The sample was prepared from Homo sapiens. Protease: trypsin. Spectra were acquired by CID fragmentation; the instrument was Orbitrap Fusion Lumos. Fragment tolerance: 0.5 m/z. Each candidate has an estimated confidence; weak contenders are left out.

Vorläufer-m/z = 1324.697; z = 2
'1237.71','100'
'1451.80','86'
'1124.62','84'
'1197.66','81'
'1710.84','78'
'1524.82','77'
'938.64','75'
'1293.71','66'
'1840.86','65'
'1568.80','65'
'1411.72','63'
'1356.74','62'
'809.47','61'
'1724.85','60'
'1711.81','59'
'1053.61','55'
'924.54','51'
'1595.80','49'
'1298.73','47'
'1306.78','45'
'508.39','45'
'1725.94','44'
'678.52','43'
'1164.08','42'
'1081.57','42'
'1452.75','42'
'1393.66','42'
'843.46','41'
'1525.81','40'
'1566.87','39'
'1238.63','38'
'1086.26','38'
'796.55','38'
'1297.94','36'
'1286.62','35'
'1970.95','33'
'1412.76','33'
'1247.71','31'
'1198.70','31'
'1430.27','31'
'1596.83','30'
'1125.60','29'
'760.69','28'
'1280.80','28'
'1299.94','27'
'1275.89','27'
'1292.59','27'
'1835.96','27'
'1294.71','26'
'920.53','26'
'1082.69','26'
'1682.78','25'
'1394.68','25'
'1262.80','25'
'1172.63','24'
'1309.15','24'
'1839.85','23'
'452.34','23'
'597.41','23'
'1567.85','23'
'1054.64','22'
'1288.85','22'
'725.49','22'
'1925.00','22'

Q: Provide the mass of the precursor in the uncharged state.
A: The m/z less the proton mass (1.00728), all multiplied by 2, is 2647.379 Da.

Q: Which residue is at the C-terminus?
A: Lysine [K].

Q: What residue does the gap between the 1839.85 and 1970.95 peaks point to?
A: The residue matching the gap of 131.10 is methionine (M), residue mass 131.04.

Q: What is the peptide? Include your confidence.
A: [+304.2071]-FSWAQGTDTILADEMGLGK[+304.2071]
Probability correct: 0.99

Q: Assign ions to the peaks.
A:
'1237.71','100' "y9"
'1451.80','86' "y11"
'1124.62','84' "y8"
'1197.66','81' "b8"
'1710.84','78' "b13"
'1524.82','77' "b11"
'938.64','75' "y6"
'1293.71','66' "?"
'1840.86','65' "?"
'1568.80','65' "?"
'1411.72','63' "b10"
'1356.74','62' "?"
'809.47','61' "y5"
'1724.85','60' "y14"
'1711.81','59' "b13 iso1"
'1053.61','55' "y7"
'924.54','51' "b5"
'1595.80','49' "b12"
'1298.73','47' "b9"
'1306.78','45' "?"
'508.39','45' "y2"
'1725.94','44' "y14 iso1"
'678.52','43' "y4"
'1164.08','42' "?"
'1081.57','42' "?"
'1452.75','42' "y11 iso1"
'1393.66','42' "?"
'843.46','41' "?"
'1525.81','40' "b11 iso1"
'1566.87','39' "y12"
'1238.63','38' "y9 iso1"
'1086.26','38' "?"
'796.55','38' "b4"
'1297.94','36' "?"
'1286.62','35' "?"
'1970.95','33' "b15"
'1412.76','33' "b10 iso1"
'1247.71','31' "?"
'1198.70','31' "b8 iso1"
'1430.27','31' "?"
'1596.83','30' "b12 iso1"
'1125.60','29' "y8 iso1"
'760.69','28' "?"
'1280.80','28' "b9-18"
'1299.94','27' "?"
'1275.89','27' "?"
'1292.59','27' "?"
'1835.96','27' "y15-17"
'1294.71','26' "?"
'920.53','26' "y6-18"
'1082.69','26' "?"
'1682.78','25' "?"
'1394.68','25' "?"
'1262.80','25' "?"
'1172.63','24' "?"
'1309.15','24' "?"
'1839.85','23' "b14"
'452.34','23' "b1"
'597.41','23' "?"
'1567.85','23' "y12 iso1"
'1054.64','22' "?"
'1288.85','22' "?"
'725.49','22' "b3"
'1925.00','22' "?"